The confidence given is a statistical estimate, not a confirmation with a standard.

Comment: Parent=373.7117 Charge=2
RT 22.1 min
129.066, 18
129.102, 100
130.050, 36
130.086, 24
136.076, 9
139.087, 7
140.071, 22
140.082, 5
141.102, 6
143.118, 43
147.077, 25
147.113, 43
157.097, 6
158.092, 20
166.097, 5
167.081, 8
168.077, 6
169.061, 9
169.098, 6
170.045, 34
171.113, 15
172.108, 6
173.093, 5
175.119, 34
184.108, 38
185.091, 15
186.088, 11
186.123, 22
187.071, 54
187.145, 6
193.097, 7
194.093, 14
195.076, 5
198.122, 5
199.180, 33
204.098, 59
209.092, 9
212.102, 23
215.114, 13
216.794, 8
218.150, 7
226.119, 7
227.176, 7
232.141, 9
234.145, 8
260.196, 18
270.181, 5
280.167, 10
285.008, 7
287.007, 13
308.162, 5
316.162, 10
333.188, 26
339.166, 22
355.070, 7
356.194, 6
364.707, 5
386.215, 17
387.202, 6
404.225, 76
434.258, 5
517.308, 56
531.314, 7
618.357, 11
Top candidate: QTIATGR - 99%
Formula: C30H55N11O11
Intensity explained: 26%
Cleavages seen: 6 of 6
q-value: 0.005
Assigned peaks: 404.23: y4, 517.31: y5, 175.12: y1, 333.19: y3, 212.10: b2-18, 158.09: y1-17, 386.22: y4-18, 215.11: y2-17, 618.36: y6, 316.16: y3-17, 232.14: y2, 387.20: y4-17, 364.71: precursor-18^2

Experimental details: Proteins were subjected to digestion with trypsin. The spectra were recorded on Q Exactive HF.